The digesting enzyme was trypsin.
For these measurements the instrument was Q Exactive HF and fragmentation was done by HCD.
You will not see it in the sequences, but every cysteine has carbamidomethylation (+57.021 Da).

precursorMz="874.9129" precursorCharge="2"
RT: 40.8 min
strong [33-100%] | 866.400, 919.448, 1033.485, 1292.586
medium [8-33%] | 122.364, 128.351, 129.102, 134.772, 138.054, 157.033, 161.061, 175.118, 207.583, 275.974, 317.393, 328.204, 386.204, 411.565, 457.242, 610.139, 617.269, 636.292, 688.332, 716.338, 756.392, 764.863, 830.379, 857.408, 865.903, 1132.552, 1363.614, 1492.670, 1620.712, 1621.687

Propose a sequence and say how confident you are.
1. KAGEACVNPSVSTASDR - 0.99

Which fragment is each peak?
  175.118 y_1
  386.204 b_4
  457.242 b_5
  617.269 b_6
  636.292 y_6
  716.338 b_7
  830.379 b_8
  865.903 precursor-H2O++
  866.400 precursor-NH3++
  919.448 y_9
  1033.485 y_10
  1132.552 y_11
  1292.586 y_12
  1363.614 y_13
  1492.670 y_14
  1620.712 y_16

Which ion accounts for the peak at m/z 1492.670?
The signal at m/z 1492.670 corresponds to y_14, namely the last 14 residues (EACVNPSVSTASDR), charge 1+.

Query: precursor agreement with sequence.
Using the theoretical m/z of 874.9152, one obtains an error of -2.7 ppm.

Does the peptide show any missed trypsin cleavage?
Uncut after K1; total 1.

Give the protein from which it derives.
Phosphate-binding protein (JAZ07_09925, A0A9E4P1Q1, Candidatus Thiodiazotropha), residues 228 to 244.